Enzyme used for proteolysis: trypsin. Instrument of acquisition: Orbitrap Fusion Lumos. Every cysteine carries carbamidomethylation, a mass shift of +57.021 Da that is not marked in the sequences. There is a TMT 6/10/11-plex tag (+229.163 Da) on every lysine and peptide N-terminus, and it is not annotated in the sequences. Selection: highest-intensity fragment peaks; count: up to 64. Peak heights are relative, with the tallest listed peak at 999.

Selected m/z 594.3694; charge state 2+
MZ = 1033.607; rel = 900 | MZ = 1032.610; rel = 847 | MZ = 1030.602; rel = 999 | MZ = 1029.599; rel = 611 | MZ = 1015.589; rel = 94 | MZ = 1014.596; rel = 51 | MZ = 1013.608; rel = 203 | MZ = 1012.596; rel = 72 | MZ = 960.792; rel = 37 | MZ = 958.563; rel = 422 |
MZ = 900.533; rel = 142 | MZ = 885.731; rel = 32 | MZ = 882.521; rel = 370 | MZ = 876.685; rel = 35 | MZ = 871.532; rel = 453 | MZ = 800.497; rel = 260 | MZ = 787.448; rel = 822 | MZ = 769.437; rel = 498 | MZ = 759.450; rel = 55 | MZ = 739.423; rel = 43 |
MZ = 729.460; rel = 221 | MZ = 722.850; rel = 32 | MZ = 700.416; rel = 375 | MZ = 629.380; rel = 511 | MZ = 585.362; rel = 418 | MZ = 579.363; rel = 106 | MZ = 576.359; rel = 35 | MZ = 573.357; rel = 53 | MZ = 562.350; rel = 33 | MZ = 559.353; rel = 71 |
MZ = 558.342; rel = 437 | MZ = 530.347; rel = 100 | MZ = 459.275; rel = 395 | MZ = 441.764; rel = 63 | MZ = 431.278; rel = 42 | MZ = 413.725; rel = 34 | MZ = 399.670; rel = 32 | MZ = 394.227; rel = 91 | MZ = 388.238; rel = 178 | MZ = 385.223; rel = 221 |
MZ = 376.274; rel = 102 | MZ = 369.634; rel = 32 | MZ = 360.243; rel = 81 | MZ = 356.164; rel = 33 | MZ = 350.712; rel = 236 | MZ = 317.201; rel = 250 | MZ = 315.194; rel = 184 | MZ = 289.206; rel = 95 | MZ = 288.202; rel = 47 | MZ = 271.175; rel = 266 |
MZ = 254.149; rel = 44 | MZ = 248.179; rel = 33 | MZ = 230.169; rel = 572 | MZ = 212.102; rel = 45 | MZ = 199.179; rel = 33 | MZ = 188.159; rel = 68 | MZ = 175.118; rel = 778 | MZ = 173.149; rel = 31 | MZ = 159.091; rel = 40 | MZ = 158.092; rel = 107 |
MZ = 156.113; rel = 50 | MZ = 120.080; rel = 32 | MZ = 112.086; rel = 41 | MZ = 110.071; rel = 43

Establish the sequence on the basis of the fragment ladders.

Neutral precursor mass: 1186.724 Da, from m/z 594.3694 at charge 2+.

y ions, from the C-terminus, starting at water plus a proton (19.018):
y1 175.118: +156.100 = R
y2 288.202: +113.084 = L/I
y 559.353: +271.151 = residues left unassigned
y 729.460: +170.107 = a gap (could be A + V, or G + L/I, in either order)
y 800.497: +71.037 = A
y 871.532: +71.035 = A
From the last y ion up to MH+: 316.20 = S with the terminal +229.16

b-ion series, N-terminus onward, starting at 1.007 (a proton):
b1 317.201: +316.194 = S with the terminal +229.16
b2 388.238: +71.037 = A
b3 459.275: +71.037 = A
b4 558.342: +99.067 = V
b5 629.380: +71.038 = A
b6 700.416: +71.036 = A
b7 787.448: +87.032 = S
b8 900.533: +113.085 = L/I
b9 1013.608: +113.075 = L/I
The whole peptide (MH+ - H2O) lies 156.11 above the last b ion, matching R

Assigned peptide SAAVAASIIR, theoretical mass 1186.724 Da. Caveat: nothing in these steps tells L from I.

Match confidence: 0.99
What each peak is:
787.448 → b7
175.118 → y1
230.169 → tag ion
629.380 → b5
769.437 → b7-H2O
871.532 → y9
558.342 → b4
585.362 → precursor-H2O++
459.275 → b3
700.416 → b6
882.521 → b8-H2O
271.175 → y2-NH3
800.497 → y8
317.201 → b1
729.460 → y7
1013.608 → b9
388.238 → b2
900.533 → b8
158.092 → y1-NH3
530.347 → a4
289.206 → a1
360.243 → a2
559.353 → y5
759.450 → a7
288.202 → y2
431.278 → a3
112.086 → imm(R-NH3)